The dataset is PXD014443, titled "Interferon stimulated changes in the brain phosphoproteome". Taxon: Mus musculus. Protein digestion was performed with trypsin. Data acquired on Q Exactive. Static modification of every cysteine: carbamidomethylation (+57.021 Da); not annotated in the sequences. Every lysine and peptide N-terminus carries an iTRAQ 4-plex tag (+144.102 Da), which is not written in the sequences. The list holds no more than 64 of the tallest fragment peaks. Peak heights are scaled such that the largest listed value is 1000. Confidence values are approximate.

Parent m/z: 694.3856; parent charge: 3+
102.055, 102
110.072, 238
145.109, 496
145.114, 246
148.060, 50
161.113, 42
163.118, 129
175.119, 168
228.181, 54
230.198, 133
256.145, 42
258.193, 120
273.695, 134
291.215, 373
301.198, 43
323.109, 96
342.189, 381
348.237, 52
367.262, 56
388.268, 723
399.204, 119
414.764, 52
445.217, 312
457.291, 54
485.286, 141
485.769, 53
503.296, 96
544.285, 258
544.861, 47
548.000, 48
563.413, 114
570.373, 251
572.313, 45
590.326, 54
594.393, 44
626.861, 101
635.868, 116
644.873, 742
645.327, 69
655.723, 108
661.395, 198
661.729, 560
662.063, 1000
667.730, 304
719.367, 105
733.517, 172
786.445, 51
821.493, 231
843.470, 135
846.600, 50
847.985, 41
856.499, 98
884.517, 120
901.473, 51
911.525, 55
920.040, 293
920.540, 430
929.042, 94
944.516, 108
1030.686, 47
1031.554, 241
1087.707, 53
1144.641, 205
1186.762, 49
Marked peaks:
| m/z | ion |
|---|---|
| 291.22 | y1 +K |
| 563.41 | y2 +K |
| 733.52 | y4 +GL |
| 367.26 | y4²⁺ |
| 846.60 | y5 +L |
| 1030.69 | y7 +PS |
| 1087.71 | y8 +G |
| 821.49 | y13²⁺ |
| 548.00 | y13³⁺ |
| 273.70 | y2-NH3²⁺ |
| 884.52 | y15-H3PO4²⁺ |
| 342.19 | b3-H3PO4 |
| 399.20 | b7-H3PO4²⁺ |
| 661.73 | parent-H3PO4³⁺ |
| 145.11 | tag ion |
| 662.06 | parent-H3PO4³⁺ iso1 |
Peptide candidates:
* AGS[+79.9663]PSRDVGPSLGLKK, 99%
PTMs: phosphorylation on S3
Chemical formula: C79[13C]9H154N24[15N]3O28P
Theoretical neutral mass: 2080.1407 Da
Mass error: -2.8 ppm
Intensity explained: 35%
Cleavages seen: 7 of 15
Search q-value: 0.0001
Source protein: Partitioning defective 3 homolog (Pard3, Q99NH2)
Organism: Mus musculus